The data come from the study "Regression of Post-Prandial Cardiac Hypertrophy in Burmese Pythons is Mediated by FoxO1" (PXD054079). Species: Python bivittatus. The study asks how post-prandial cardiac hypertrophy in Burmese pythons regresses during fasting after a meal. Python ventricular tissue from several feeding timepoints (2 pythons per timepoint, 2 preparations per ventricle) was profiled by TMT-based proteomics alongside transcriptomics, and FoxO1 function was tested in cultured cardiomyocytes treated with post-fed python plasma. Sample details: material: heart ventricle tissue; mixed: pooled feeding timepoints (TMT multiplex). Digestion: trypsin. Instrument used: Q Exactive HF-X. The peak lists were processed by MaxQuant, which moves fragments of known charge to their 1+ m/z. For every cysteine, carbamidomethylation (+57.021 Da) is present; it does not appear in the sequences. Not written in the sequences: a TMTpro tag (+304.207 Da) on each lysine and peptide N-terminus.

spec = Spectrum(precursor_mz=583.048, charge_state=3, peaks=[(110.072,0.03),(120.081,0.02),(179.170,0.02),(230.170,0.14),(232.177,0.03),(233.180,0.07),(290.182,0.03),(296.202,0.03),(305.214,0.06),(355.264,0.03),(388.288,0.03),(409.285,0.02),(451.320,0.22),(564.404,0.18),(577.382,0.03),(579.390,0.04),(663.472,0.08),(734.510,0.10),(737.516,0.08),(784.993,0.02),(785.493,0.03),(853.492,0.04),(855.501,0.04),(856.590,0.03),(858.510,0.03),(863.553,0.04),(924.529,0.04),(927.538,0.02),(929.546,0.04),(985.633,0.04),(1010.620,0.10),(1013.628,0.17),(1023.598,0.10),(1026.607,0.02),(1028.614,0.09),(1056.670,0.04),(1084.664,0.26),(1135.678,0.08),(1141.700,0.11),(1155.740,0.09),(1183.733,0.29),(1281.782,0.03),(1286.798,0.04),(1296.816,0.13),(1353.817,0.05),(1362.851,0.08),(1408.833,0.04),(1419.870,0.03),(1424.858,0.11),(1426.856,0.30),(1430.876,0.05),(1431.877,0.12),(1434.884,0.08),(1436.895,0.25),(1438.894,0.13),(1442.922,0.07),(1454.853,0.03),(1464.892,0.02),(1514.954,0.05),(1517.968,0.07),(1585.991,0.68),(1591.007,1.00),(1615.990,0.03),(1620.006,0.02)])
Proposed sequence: KFEAVIK
ID confidence: near certain, 99%
Mods: only the fixed ones | Elemental formula: C64[13C]21H142N12[15N]6O19 | Intensity explained: 30% | Backbone bonds with an ion: 6 of 6 | Protein's organism: Python bivittatus | Residues whose order the peaks leave open: none
Interpreted peaks: imm. F at 120.081; tag ion at 305.214; y1 at 451.320; y2 at 564.404; y3 at 663.472; y4 at 734.510; b1 at 737.516; a2 at 856.590; y5 at 863.553; a3 at 985.633; y6 at 1010.620; b3 at 1013.628; a4 at 1056.670; b4 at 1084.664; a5 at 1155.740; b5 at 1183.733; b6 at 1296.816